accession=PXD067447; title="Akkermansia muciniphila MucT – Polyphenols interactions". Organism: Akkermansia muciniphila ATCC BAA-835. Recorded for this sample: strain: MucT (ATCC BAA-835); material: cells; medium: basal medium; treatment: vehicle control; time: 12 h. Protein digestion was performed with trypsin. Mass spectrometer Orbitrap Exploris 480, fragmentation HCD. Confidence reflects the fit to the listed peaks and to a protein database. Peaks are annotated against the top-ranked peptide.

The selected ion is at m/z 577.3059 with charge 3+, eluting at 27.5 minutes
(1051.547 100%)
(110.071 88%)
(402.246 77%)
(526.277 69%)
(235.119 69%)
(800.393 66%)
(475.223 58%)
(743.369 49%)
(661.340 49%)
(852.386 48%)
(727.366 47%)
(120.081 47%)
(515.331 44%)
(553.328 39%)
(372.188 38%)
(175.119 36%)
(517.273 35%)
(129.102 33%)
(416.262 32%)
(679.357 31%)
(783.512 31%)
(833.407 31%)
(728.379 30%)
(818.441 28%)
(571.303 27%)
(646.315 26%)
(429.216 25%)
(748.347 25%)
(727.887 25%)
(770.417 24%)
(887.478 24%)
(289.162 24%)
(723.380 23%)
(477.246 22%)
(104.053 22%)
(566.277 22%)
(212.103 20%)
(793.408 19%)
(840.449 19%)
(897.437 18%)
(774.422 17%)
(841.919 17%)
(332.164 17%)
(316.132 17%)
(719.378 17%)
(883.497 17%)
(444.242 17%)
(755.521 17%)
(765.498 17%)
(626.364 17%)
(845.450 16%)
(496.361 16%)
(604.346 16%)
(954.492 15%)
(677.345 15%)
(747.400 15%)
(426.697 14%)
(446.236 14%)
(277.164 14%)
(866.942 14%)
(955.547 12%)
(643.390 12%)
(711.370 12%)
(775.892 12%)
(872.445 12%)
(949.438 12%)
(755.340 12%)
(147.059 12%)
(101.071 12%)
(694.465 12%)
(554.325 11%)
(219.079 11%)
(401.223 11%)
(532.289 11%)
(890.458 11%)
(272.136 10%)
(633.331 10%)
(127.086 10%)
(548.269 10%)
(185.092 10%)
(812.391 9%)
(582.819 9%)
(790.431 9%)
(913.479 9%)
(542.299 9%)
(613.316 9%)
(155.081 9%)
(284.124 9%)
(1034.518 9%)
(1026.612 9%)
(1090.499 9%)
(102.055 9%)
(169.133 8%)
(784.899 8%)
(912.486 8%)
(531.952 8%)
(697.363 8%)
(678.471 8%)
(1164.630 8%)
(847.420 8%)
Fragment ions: 175.119 [y(1) +R], 416.262 [y(4) +GLA], 277.164 [y(5)^2 +H], 727.366 [y(6) +C(pam)], 840.449 [y(7) +L], 954.492 [y(8) +N], 1051.547 [y(9) +P], 526.277 [y(9)^2], 1164.630 [y(10) +I], 582.819 [y(10)^2], 235.119 [b(2) +HP], 566.277 [b(5) +SML], 679.357 [b(6) +I], 890.458 [b(8) +PN], 1034.518 [y(9)-NH3], 548.269 [b(5)-H2O], 872.445 [b(8)-H2O], 571.303 [parent-H2O^3], 316.132 [int(PSM)], 332.164 [int(SML)], 429.216 [int(PSML)], 542.299 [int(PSMLI)], 104.053 [M immonium], 110.071 [H immonium]
Candidates, best first:
1) HPSMLIPNLC(pam)HGLAR (0.90)
Mods: propionamide on C10 | Theoretical neutral mass: 1728.8916 Da | Share of listed intensity explained: 32% | Bonds covered: 9 of 14 | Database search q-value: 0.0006 | From protein: Uncharacterized protein (Amuc_1704, B2UMG6) | Protein positions: 344-358 | Species: Akkermansia muciniphila | Precursor neutral mass: 1728.896 Da | Order not fixed by the main ion series: H1-P2, S3-L5, G12-A14